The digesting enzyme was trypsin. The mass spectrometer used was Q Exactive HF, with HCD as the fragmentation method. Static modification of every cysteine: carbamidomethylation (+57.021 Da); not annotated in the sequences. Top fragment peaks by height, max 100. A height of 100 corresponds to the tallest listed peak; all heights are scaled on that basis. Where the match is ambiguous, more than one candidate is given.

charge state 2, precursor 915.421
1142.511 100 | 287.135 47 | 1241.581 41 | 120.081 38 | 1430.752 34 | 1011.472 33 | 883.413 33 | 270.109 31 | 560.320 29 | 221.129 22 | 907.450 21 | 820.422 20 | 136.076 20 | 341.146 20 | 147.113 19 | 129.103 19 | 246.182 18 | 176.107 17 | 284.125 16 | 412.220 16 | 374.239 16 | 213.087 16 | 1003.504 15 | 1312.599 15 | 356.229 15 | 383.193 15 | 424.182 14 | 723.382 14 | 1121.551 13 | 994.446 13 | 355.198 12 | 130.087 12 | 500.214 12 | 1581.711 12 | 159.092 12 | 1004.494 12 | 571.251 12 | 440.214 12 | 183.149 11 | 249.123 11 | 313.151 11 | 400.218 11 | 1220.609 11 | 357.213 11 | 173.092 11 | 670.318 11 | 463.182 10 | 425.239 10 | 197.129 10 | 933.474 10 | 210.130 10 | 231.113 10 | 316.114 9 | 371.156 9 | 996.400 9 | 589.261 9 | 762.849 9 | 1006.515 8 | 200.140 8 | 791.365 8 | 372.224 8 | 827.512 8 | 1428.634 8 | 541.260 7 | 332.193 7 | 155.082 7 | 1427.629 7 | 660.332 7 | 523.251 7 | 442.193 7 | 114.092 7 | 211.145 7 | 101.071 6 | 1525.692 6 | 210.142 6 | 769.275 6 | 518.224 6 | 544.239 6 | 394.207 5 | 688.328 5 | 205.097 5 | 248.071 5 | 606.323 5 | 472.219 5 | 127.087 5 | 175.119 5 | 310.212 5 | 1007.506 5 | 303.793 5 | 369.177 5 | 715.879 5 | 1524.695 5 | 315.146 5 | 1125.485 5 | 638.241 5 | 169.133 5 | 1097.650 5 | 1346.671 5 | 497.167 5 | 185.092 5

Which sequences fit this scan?
FTGPDAVMQCYWQVK, probability 99%

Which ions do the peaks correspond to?
1142.51 [y8], 1241.58 [y9], 120.08 [imm. F], 1011.47 [y7], 883.41 [y6], 270.11 [internal GPD], 560.32 [y4], 221.13 [a2], 136.08 [imm. Y], 341.15 [internal GPDA], 147.11 [y1], 129.10 [y1-H2O], 246.18 [y2], 284.13 [internal PDA], 374.24 [y3], 213.09 [internal PD], 356.23 [y3-H2O], 383.19 [internal PDAV], 723.38 [y5], 994.45 [y7-NH3], 130.09 [y1-NH3], 500.21 [b5-H2O], 1581.71 [y13], 159.09 [imm. W], 571.25 [b6-H2O], 249.12 [b2], 357.21 [y3-NH3], 670.32 [b7-H2O], 231.11 [b2-H2O], 371.16 [internal TGPD], 589.26 [b6], 762.85 [y12 2+], 791.37 [y13 2+], 155.08 [internal GP], 660.33 [a7], 101.07 [imm. Q], 1525.69 [y12 isotope], 518.22 [b5], 688.33 [b7], 127.09 [internal GP-CO], 1524.70 [y12], 315.15 [internal WQ], 1125.49 [y8-NH3], 638.24 [internal QCYW], 185.09 [internal PD-CO]